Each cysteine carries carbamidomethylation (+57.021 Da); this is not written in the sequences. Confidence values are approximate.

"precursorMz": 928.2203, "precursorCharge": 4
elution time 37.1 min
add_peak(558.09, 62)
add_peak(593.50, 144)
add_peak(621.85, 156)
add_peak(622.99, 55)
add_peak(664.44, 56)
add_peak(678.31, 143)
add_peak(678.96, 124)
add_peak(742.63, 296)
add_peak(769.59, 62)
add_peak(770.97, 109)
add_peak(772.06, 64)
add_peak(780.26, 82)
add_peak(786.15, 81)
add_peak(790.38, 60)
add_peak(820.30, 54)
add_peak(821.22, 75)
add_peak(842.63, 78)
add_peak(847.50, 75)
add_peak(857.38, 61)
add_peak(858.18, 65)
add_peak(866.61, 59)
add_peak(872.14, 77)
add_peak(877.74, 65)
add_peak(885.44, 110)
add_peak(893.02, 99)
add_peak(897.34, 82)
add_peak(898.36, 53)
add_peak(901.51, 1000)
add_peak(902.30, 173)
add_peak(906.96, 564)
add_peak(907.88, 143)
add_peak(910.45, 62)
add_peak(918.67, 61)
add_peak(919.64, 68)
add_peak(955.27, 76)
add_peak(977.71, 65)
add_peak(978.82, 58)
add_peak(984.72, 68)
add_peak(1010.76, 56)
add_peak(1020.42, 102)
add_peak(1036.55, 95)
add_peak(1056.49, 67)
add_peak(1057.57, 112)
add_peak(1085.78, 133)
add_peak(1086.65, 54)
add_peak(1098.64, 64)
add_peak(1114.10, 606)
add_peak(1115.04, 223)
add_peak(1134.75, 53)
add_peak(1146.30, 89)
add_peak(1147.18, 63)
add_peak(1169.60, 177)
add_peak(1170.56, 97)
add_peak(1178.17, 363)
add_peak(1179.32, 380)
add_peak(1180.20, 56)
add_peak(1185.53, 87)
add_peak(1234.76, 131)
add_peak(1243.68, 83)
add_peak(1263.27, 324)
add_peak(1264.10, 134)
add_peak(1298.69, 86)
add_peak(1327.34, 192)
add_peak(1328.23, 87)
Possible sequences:
1) RFLPLYGPLGAGIQGVNVDAQTKEEEFEDDFVR (confidence 0.99)
Mods: none | Chemical formula: C167H253N43O53 | Bonds covered: 14 of 32 | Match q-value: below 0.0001 | Measured neutral mass: 3708.852 Da | Stretches of unproven order: R1-Y6, P8-L9, A11-G12, V16-N17, V18-D19, A20-T22, K23-E25, E26-F27, E28-V32
Assignments: 780.26 = y6, 1056.49 = y8, 1085.78 = y18^2, 1114.10 = y19^2, 1178.17 = y20^2, 1234.76 = y21^2, 1298.69 = y23^2, 1327.34 = y24^2, 790.38 = b6, 847.50 = b7, 1057.57 = b9, 621.85 = b12^2, 678.31 = b13^2, 742.63 = b14^2, 770.97 = b15^2, 877.74 = b17^2, 984.72 = b19^2, 1134.75 = b22^2, 1179.32 = b32^3, 910.45 = y7-NH3, 593.50 = b11^2 or y9^2, 885.44 = y24^3 or b25^3, 1185.53 = y9 or b11, 1263.27 = y22^2 or b24^2

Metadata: Derived from Eubacterium limosum. Experimental condition: strain: ATCC 8486; genome: CP019962.1; material: cells; treatment: gamma-butyrobetaine as growth substrate; dose: 50 mM; medium: defined anaerobic low salt medium. Protein cleavage by trypsin. Source instrument: Orbitrap Fusion. Expect fragment mass errors of up to 0.5 m/z.